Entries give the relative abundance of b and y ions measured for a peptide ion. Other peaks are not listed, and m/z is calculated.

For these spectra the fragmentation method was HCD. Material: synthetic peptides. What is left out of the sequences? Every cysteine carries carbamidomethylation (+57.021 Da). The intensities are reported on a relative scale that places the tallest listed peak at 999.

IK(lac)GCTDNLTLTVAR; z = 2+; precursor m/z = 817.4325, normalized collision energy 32
175.119 637 y1
246.156 285 y2
314.207 999 b2
345.224 295 y3
371.229 300 b3
446.272 347 y4
487.734 3 b8 2+
559.356 269 y5
645.324 8 b11 2+
660.404 596 y6
694.858 7 b12 2+
747.334 45 b6
760.891 17 y13 2+
773.488 281 y7
887.531 317 y8
1002.558 303 y9
1075.509 6 b9
1103.605 300 y10
1188.593 4 b10
1263.636 16 y11
1289.641 9 b11
1320.658 166 y12

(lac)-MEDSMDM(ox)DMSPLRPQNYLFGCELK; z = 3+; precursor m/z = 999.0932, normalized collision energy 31
147.113 536 y1
260.197 599 y2
684.834 92 y11 2+
1165.534 407 y19 2+
1425.083 999 b23 2+

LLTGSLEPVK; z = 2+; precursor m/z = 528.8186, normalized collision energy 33
147.113 224 y1
227.175 285 b2
246.181 25 y2
328.223 30 b3
343.234 647 y3
472.277 92 y4
585.361 54 y5
672.393 110 y6
729.414 249 y7
830.462 999 y8
943.546 121 y9